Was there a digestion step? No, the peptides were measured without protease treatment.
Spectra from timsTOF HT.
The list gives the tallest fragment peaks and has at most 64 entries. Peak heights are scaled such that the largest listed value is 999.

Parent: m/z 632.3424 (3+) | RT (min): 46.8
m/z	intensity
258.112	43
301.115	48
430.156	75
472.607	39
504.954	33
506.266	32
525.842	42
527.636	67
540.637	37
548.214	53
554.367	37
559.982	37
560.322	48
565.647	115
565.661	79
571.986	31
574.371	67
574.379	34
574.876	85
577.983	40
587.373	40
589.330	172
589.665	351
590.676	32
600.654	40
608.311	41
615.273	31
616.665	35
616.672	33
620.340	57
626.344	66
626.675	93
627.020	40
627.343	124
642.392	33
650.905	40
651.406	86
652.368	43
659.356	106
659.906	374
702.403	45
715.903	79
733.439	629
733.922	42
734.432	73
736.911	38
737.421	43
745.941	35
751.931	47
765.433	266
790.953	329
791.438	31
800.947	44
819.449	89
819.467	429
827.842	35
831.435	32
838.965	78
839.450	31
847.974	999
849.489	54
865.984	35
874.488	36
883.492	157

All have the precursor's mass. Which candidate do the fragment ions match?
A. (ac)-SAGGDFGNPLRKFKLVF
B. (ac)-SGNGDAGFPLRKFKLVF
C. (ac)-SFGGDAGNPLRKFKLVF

(A)
b and y ions with a match: 10 for A, 4 for B and 4 for C.

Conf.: near certain
Ions assigned: b(3) (258.112), AGGD internal (301.115), b(5) (430.156), y(8)++ (525.842), y(15)+++ (565.647), y(9)++ (574.371), y(9)++ isotope (574.876), y(16)+++ (589.330), y(16)+++ isotope (589.665), precursor-H2O+++ (626.344), precursor-NH3+++ (626.675), y(11)++ (659.906), y(12)++ (733.439), y(13)++ (790.953), y(14)++ (819.467), y(15)-H2O++ (838.965), y(15)-NH3++ (839.450), y(15)++ (847.974), y(16)-H2O++ (874.488), y(16)++ (883.492)